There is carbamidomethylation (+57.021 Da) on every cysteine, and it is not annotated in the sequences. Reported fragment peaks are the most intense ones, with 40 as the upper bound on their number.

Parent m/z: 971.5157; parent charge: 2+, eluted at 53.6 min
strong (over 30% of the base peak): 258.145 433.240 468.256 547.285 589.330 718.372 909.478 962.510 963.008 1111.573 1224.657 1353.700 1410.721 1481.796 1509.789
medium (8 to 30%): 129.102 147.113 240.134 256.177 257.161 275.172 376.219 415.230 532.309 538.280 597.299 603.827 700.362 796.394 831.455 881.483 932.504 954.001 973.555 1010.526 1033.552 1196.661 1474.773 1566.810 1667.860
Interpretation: RVPDEAQITTIEGVGTQK (99%)
Mass error: +0.1 ppm
Precursor neutral mass: 1941.017 Da
Identified fragments: 147.113 -> y(1), 275.172 -> y(2), 376.219 -> y(3), 433.240 -> y(4), 532.309 -> y(5), 589.330 -> y(6), 718.372 -> y(7), 831.455 -> y(8), 932.504 -> y(9), 1033.552 -> y(10), 1474.773 -> y(14), 256.177 -> b(2), 468.256 -> b(4), 597.299 -> b(5), 796.394 -> b(7), 909.478 -> b(8), 1010.526 -> b(9), 1111.573 -> b(10), 1224.657 -> b(11), 1353.700 -> b(12), 1410.721 -> b(13), 1509.789 -> b(14), 1566.810 -> b(15), 1667.860 -> b(16), 129.102 -> y(1)-H2O, 257.161 -> y(2)-H2O, 258.145 -> y(2)-NH3, 415.230 -> y(4)-H2O, 700.362 -> y(7)-H2O, 547.285 -> b(10)-H2O(2+), 603.827 -> b(11)-H2O(2+), 881.483 -> a(8), 1196.661 -> a(11), 1481.796 -> a(14), 962.510 -> precursor-H2O(2+), 963.008 -> precursor-NH3(2+)

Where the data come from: The proteins were cleaved with trypsin. Spectra were acquired by HCD fragmentation; the instrument was Orbitrap Exploris 480.